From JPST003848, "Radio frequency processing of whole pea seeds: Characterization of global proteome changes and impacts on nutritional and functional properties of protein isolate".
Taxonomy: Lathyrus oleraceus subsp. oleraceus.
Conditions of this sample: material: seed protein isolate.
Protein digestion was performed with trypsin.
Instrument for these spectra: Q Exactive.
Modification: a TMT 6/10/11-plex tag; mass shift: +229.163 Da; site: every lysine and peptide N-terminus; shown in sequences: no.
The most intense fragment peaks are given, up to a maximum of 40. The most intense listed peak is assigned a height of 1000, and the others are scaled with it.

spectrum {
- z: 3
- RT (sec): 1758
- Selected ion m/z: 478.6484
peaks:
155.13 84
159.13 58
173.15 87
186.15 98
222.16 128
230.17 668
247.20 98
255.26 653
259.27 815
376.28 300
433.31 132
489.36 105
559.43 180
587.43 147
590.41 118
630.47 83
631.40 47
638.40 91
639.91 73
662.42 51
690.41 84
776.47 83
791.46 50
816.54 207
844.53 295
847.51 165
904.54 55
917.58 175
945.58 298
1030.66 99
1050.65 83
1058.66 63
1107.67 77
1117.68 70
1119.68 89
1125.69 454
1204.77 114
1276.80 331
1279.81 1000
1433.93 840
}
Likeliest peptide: KAGETIK
ID confidence: confident, 99%
Theoretical neutral mass: 1432.9222 Da
Precursor mass error: +0.8 ppm
Matched intensity: 44%
Bond coverage: 5 of 6
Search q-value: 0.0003
Organism: Pisum sativum
Observed mass: 1432.923 Da
Order not fixed by the main ion series: G3-E4
Annotation: y1 376.28 | y2 489.36 | y3 590.41 | y5 776.47 | y6 847.51 | b1 587.43 | b4 844.53 | b5 945.58 | b6 1058.66 | a1 559.43 | a2 630.47 | a4 816.54 | a5 917.58 | a6 1030.66 | precursor 1433.93 | cleaved tag 230.17